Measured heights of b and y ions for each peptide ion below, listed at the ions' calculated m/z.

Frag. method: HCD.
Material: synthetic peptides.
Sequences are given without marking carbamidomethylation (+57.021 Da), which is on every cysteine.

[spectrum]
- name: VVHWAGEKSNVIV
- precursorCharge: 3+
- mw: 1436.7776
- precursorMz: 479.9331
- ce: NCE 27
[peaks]
(118.086,40)[y1] (199.144,2)[b2]
(231.170,12)[y2] (336.203,25)[b3]
(454.243,2)[b8 2+] (497.759,2)[b9 2+]
(522.282,9)[b4] (554.780,46)[b10 2+]
(593.319,13)[b5] (604.315,100)[b11 2+]
(650.341,4)[b6] (660.857,10)[b12 2+]
(779.383,20)[b7] (788.451,2)[y7]
(845.473,1)[y8] (907.478,6)[b8]
(994.510,2)[b9] (1108.553,4)[b10]
(1207.622,3)[b11]

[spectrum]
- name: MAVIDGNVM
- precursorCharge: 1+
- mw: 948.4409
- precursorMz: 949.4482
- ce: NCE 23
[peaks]
(203.085,2)[b2] (302.153,17)[b3]
(415.237,8)[b4] (420.191,2)[y4]
(530.264,19)[b5] (535.218,12)[y5]
(587.286,5)[b6] (648.302,21)[y6]
(701.329,33)[b7] (747.371,7)[y7]
(800.397,100)[b8]

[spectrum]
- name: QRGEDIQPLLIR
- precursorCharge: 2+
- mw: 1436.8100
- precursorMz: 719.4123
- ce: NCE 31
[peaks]
(175.119,45)[y1] (285.167,12)[b2]
(288.203,6)[y2] (414.204,5)[b7 2+]
(462.730,14)[b8 2+] (471.231,5)[b4]
(575.814,4)[b10 2+] (586.258,84)[b5]
(611.424,28)[y5] (655.383,26)[y11 2+]
(699.342,4)[b6] (739.482,16)[y6]
(827.401,25)[b7] (852.567,100)[y7]
(967.594,7)[y8] (1037.537,13)[b9]
(1150.621,15)[b10] (1153.658,32)[y10]
(1263.706,14)[b11]